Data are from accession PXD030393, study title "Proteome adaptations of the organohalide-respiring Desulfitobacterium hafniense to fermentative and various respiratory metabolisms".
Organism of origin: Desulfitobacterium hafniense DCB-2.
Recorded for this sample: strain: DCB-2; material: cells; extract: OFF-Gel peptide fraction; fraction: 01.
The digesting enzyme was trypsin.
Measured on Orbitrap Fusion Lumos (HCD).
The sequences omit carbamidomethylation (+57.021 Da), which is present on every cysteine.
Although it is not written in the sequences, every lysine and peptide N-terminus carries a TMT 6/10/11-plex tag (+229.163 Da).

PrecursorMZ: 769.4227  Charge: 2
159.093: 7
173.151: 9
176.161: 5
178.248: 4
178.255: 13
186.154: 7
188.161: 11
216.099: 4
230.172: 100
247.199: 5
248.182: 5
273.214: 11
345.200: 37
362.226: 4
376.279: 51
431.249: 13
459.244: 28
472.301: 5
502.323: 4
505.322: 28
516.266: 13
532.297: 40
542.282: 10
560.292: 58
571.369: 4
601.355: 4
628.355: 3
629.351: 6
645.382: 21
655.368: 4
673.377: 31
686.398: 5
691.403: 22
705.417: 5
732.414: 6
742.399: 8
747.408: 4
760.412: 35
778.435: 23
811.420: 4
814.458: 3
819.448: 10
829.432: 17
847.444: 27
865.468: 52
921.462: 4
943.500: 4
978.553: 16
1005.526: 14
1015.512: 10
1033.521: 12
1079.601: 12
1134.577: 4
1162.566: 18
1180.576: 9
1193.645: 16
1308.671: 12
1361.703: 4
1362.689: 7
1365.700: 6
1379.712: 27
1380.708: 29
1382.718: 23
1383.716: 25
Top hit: DNTISSWEK
Posterior probability: 99%
Mods: only the fixed ones
Calculated monoisotopic mass: 1536.8190 Da
Error: +7.7 ppm
Matched intensity: 72%
Cleavages seen: 8 of 8
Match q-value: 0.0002
Measured neutral mass: 1536.831 Da
Order not fixed by the main ion series: none
Interpreted peaks:
mz,ion
376.279,y(1)
505.322,y(2)
691.403,y(3)
778.435,y(4)
865.468,y(5)
978.553,y(6)
1079.601,y(7)
1193.645,y(8)
345.200,b(1)
459.244,b(2)
560.292,b(3)
673.377,b(4)
760.412,b(5)
847.444,b(6)
1033.521,b(7)
1162.566,b(8)
542.282,b(3)-H2O
655.368,b(4)-H2O
742.399,b(5)-H2O
829.432,b(6)-H2O
1015.512,b(7)-H2O
431.249,a(2)
532.297,a(3)
645.382,a(4)
732.414,a(5)
819.448,a(6)
1005.526,a(7)
1134.577,a(8)
216.099,internal-NT
159.093,imm. W
230.172,intact tag